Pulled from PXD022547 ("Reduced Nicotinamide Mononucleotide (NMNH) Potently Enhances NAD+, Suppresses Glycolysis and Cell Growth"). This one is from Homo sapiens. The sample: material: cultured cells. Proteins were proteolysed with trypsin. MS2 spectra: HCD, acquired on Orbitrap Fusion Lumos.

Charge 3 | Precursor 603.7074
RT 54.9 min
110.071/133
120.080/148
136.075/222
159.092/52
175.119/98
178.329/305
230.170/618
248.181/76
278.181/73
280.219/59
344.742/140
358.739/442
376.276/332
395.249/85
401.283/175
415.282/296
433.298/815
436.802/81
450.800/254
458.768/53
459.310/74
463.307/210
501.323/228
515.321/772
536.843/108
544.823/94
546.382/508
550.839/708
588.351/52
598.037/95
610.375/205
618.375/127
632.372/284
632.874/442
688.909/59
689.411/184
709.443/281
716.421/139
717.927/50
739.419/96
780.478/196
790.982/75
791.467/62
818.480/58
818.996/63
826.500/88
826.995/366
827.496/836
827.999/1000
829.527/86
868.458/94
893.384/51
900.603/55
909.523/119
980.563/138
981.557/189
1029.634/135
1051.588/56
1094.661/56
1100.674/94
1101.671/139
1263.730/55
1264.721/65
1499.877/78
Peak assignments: 376.28 y1 +K[TMT6plex]; 433.30 y2 +G; 546.38 y3 +L; 709.44 y4 +Y; 780.48 y5 +A; 909.52 y6 +E; 980.56 y7 +A; 358.74 b2^2 +[TMT6plex]-K[TMT6plex]E; 415.28 b3^2 +I; 450.80 b4^2 +A; 1029.63 b5 +E; 515.32 b5^2; 1100.67 b6 +A; 550.84 b6^2; 1263.73 b7 +Y; 632.37 b7^2; 688.91 b8^2 +L; 598.04 precursor-17^3; 136.08 immonium Y; 230.17 tag ion
Leading candidate: [TMT6plex]-K[TMT6plex]EIAEAYLGK[TMT6plex], probability 0.99
Modified residues: a TMT 6/10/11-plex tag on the N-terminus, a TMT 6/10/11-plex tag on K1 and a TMT 6/10/11-plex tag on K10; Theoretical neutral mass: 1808.1016 Da; Explained intensity: 48%; Bond coverage: 8 of 9; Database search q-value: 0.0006; Organism: Homo sapiens; Termini: one end was not made by the enzyme